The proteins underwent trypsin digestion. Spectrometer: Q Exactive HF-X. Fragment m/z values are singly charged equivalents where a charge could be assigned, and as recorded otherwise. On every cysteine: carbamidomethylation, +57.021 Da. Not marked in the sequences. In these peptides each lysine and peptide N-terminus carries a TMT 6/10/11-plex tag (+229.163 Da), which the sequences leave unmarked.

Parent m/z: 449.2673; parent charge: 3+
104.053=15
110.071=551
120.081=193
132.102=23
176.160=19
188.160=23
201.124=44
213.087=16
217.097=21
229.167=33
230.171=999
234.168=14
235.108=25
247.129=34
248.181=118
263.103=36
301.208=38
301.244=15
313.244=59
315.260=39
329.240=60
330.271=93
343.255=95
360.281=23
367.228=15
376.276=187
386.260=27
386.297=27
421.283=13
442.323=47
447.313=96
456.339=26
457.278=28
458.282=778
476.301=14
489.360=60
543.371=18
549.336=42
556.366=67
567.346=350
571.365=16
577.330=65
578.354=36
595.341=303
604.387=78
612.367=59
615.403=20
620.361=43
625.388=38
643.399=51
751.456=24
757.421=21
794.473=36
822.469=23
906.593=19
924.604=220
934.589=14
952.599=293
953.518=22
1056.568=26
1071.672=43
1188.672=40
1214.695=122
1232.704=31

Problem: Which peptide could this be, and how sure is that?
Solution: LDHKFDL
Probability: 0.98

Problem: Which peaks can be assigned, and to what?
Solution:
ion	m/z
cleaved tag	230.171
b2	458.282
imm. H	110.071
a3	567.346
b3	595.341
b4	952.599
a4	924.604
imm. F	120.081
b6	1214.695
b1	343.255
b3-18	577.330
internal-KFD	620.361
a1	315.260
internal-FD	263.103
y2	247.129
internal-FD-28	235.108
y4	751.456
y1	132.102
internal-DHKF	757.421
y4-18^2+	367.228
b4-18	934.589

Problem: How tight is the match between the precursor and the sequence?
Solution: That is an error of -0.5 ppm, since the calculated m/z is 449.2675.

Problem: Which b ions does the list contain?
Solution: b1, b2, b3, b4 and b6.